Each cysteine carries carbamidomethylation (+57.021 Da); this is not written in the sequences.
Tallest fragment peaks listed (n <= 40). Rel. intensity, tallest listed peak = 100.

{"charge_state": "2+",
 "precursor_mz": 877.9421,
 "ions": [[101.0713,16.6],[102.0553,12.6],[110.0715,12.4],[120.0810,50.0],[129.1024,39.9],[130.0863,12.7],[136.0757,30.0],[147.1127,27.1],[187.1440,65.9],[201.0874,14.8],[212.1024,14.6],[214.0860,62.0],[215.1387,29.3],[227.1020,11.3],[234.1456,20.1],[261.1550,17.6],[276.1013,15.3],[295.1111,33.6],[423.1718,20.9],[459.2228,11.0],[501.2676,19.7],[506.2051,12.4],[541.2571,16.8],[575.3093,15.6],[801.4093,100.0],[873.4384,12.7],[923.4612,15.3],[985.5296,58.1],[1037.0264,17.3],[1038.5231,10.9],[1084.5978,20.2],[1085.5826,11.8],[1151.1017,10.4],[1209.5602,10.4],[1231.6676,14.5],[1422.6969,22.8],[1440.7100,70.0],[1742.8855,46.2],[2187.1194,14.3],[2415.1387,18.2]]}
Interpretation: FM[+15.9949]QTFVLAPEGSAVNK [confident, 99%]
Chemical formula: C79H123N19O24S; Calculated mass: 1753.8709 Da; Mass error: -0.7 ppm; Backbone bonds with an ion: 9 of 15; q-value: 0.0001; Protein: Uncharacterized protein isoform X1 (g3bp2b, A0AC58IJB4); Position in protein: 108-123
Assigned peaks:
ion	m/z
y1	147.1127
y2	261.1550
y6	575.3093
y8	801.4093
y10	985.5296
y11	1084.5978
y12	1231.6676
b2	295.1111
b3	423.1718
y1-H2O	129.1024
y1-NH3	130.0863
y5-NH3	501.2676
b4-H2O	506.2051
int(PEGSAV)	541.2571
Imm-Q	101.0713
Imm-E	102.0553
Imm-F	120.0810

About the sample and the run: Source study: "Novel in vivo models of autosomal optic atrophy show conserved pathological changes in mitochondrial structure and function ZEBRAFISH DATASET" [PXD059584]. The origin of the sample is Danio rerio. Recorded for this sample: material: larval heads. Proteins were cut into peptides with trypsin. For these measurements the instrument was Q Exactive. The software merged each recognised isotope cluster into one peak at charge 1.